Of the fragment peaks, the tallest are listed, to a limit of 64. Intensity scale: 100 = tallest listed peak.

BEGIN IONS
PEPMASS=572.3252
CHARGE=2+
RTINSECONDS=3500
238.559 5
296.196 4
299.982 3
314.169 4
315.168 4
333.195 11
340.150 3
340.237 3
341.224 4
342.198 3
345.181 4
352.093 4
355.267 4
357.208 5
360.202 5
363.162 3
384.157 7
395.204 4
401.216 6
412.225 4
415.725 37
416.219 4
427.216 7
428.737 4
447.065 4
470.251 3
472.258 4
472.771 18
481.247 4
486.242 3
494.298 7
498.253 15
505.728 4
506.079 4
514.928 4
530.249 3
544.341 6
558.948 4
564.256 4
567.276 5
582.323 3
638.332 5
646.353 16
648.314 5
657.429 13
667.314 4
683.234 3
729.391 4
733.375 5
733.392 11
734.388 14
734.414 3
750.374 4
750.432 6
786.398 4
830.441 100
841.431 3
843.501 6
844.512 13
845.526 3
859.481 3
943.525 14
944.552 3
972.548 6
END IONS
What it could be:
1. SLLPSLEAWK (prob. 99%)
Modified residues: none; Precursor mass error: +2.0 ppm; Explained intensity: 46%; Bonds covered: 5 of 9; Protein: D-3-phosphoglycerate dehydrogenase (PHGDH, O43175); Residues: 513-522; Observed mass: 1142.636 Da; Termini: one end was not made by the enzyme; Order not shown by the fragments: S1-L2, L6-A8, W9-K10
Fragment annotation: 830.44 (y7), 415.73 (y7^2), 646.35 (y5), 498.25 (int. PSLEA), 943.53 (y8), 333.20 (y2), 733.39 (y6), 427.22 (int. PSLE), 314.17 (int. LEA), 315.17 (y5-NH3^2), 472.26 (y8^2), 296.20 (b3-H2O)

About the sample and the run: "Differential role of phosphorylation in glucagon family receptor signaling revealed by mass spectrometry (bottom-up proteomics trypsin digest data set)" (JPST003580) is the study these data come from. Biological source: Homo sapiens. Experimental condition: strain: FreeStyle 293-F; material: cells; treatment: glucagon (1-29); dose: 1 µM; time: 10 min. The digest was prepared with trypsin.